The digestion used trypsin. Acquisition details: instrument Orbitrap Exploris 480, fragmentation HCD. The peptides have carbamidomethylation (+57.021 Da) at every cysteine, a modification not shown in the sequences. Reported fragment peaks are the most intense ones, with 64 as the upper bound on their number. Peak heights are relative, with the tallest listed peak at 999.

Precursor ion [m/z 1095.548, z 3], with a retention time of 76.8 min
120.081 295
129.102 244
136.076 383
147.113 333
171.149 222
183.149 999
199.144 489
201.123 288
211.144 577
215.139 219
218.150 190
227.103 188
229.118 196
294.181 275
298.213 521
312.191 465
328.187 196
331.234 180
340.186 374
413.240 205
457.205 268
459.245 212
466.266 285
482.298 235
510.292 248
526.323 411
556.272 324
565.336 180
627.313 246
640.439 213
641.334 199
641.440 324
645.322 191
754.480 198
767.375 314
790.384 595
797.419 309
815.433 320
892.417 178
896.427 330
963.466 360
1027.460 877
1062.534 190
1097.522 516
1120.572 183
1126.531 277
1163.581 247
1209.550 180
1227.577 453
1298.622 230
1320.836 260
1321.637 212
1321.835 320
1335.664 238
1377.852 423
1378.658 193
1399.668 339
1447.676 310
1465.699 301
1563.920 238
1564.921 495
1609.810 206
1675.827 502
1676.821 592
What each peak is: y(1)+ = 147.113, y(6)+ = 767.375, y(7)+ = 896.427, y(8)+ = 1027.460, y(9)+ = 1126.531, y(10)+ = 1227.577, y(11)+ = 1298.622, y(12)+ = 1399.668, y(14)+ = 1609.810, b(2)+ = 229.118, b(4)+ = 457.205, b(5)+ = 556.272, b(12)+ = 1321.637, b(13)+ = 1378.658, b(14)+ = 1465.699, b(16)+ = 1675.827, y(1)-H2O+ = 129.102, y(8)-CH4SO+ = 963.466, y(9)-CH4SO+ = 1062.534, y(10)-CH4SO+ = 1163.581, y(12)-CH4SO+ = 1335.664, b(14)-H2O+ = 1447.676, b(22)-H2O++ = 1120.572, a(2)+ = 201.123, internal PIT-H2O = 294.181, internal PIT = 312.191, b(16)+ M+1 = 1676.821
Match: DLNNVLETGHDIGSPLPITATVMEMM(+15.99)QTLK (possible) / DLNNVLETGHDIGSPLPITATVMEM(+15.99)MQTLK (possible)
The peaks do not settle the modification site.
Measured neutral mass: 3283.622 Da
Likely co-fragmented peptide: VVVIDVGEGPLELINPVIIAK (2+, m/z 1094.15): b(2)+ = 199.144, y(2)+ = 218.150, b(3)+ = 298.213, y(3)+ = 331.234, b(5)+ = 526.323, y(6)+ = 640.439, y(7)+ = 754.480